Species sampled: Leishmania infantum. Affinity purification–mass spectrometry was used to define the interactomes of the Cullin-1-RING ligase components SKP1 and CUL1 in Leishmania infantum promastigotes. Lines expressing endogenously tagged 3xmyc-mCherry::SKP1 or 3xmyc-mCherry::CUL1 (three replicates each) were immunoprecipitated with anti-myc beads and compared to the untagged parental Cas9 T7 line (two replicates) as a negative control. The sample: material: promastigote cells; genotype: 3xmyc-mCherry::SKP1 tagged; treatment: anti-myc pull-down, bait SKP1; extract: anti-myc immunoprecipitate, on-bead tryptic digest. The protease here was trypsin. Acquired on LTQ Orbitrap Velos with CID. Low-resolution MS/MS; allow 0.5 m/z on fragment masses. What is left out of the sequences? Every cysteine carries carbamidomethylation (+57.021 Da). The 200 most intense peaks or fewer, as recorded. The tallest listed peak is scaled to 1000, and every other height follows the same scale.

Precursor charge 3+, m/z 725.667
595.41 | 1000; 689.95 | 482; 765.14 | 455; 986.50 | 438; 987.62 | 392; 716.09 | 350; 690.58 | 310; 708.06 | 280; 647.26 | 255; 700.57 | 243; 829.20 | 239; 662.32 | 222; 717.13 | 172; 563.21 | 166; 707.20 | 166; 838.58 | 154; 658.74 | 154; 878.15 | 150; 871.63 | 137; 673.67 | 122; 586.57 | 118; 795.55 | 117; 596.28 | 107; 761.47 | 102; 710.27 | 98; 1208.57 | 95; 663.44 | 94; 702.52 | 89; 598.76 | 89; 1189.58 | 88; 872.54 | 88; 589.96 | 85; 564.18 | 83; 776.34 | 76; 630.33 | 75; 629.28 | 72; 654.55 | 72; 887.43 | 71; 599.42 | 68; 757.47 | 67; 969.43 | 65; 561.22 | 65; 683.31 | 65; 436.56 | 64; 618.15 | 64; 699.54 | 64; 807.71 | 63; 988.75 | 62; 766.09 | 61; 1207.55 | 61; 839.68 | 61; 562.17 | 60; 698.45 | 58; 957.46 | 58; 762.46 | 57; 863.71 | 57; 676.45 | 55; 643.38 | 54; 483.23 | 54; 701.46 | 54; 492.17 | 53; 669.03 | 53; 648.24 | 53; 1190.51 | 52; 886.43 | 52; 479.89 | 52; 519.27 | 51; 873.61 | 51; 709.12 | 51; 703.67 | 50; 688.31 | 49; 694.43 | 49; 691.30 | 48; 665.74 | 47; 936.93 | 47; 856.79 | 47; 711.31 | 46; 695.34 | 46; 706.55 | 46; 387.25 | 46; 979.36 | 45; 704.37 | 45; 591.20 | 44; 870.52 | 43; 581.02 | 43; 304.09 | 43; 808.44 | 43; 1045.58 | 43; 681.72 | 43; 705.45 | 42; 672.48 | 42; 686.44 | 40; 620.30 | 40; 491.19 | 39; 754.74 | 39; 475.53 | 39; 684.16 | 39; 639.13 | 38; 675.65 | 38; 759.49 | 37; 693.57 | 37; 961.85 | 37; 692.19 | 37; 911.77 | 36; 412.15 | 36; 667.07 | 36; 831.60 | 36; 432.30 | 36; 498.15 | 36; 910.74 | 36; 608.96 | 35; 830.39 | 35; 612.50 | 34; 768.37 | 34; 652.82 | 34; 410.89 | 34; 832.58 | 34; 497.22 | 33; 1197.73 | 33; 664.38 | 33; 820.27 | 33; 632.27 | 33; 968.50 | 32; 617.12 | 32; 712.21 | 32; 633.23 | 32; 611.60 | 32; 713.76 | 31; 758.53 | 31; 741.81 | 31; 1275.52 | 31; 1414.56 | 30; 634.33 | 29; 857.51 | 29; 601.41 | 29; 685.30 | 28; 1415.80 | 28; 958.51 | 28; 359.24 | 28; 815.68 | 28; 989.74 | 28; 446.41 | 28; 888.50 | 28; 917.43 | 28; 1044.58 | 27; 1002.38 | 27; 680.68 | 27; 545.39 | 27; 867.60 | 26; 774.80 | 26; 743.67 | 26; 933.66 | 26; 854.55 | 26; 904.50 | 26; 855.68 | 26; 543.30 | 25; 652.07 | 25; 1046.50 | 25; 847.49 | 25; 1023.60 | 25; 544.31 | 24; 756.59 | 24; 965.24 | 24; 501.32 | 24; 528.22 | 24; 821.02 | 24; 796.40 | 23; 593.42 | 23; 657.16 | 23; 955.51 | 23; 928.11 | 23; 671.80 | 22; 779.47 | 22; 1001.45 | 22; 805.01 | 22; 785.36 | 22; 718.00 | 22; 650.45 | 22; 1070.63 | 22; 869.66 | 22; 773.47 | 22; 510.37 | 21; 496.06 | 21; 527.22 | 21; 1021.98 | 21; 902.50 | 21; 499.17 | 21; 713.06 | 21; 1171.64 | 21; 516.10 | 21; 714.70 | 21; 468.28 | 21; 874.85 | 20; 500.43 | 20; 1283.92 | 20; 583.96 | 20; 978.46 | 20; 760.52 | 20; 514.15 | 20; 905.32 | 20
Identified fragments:
432.30: y3 +QER
662.32: y5 +TE
761.47: y6 +V
1189.58: y10
595.41: y10^2
700.57: y12^2 +PI
765.14: y13^2 +E
829.20: y14^2 +Q
519.27: b5
647.26: b6 +Q
776.34: b7 +E
986.50: b9 +PI
708.06: b13^2
586.57: y10-H2O^2
648.24: b6 isotope
663.44: y5 isotope
762.46: y6 isotope
1190.51: y10 isotope
Interpretation: SNPGYQEPIPDSEVTEQER
Confidence: 99%
Competing matches: none in contention
Molecular formula: C91H139N25O37 | Intensity explained: 29% | Backbone bonds with an ion: 7 of 18 | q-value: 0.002 | Source protein: Alba_-_putative (LINF_340031800, A0A6L0XNY9) | Location: 135-153 | Species: Leishmania infantum | Neutral mass: 2173.979 Da